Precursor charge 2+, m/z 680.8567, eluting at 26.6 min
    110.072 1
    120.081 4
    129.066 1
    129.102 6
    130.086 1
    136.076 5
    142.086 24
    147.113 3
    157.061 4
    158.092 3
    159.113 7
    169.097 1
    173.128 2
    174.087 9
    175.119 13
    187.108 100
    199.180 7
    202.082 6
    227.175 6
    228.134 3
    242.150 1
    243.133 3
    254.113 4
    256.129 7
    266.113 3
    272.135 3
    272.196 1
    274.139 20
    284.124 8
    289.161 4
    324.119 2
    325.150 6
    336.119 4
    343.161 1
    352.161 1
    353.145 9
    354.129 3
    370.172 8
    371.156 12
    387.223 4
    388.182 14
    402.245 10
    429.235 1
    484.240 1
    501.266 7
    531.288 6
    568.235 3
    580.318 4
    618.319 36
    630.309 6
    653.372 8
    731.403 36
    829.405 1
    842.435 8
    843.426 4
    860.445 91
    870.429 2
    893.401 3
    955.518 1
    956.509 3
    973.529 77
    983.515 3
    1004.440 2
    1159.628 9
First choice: NSK(cm)IEISELNR
Chance of being right: 0.75
Explained peaks:
158.092 → y1-NH3
174.087 → a2
175.119 → y1
202.082 → b2
228.134 → LN internal
243.133 → IE internal
256.129 → SK(cm)-H2O internal
272.135 → y2-NH3
274.139 → SK(cm) internal
289.161 → y2
370.172 → b3-H2O
371.156 → b3-NH3
387.223 → SK(cm)I internal
388.182 → b3
402.245 → y3
429.235 → K(cm)IE internal
484.240 → b4-NH3
501.266 → b4
531.288 → y4
580.318 → y9^2
618.319 → y5
630.309 → b5
731.403 → y6
842.435 → y7-H2O
843.426 → y7-NH3
860.445 → y7
955.518 → y8-H2O
956.509 → y8-NH3
973.529 → y8
1159.628 → y9

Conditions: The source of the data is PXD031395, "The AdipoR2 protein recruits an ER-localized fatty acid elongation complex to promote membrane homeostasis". Species in the dataset: Caenorhabditis elegans and Homo sapiens. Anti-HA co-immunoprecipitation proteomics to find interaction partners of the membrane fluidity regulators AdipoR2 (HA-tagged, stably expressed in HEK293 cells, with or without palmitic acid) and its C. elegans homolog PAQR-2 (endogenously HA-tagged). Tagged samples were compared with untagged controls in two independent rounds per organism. Conditions of this sample: strain: HEK293; material: cells; genotype: HA::AdipoR2 stable expression; extract: anti-HA immunoprecipitate; method: Q Exactive HF, HCD. The proteins were cleaved with trypsin. Fragmented by HCD.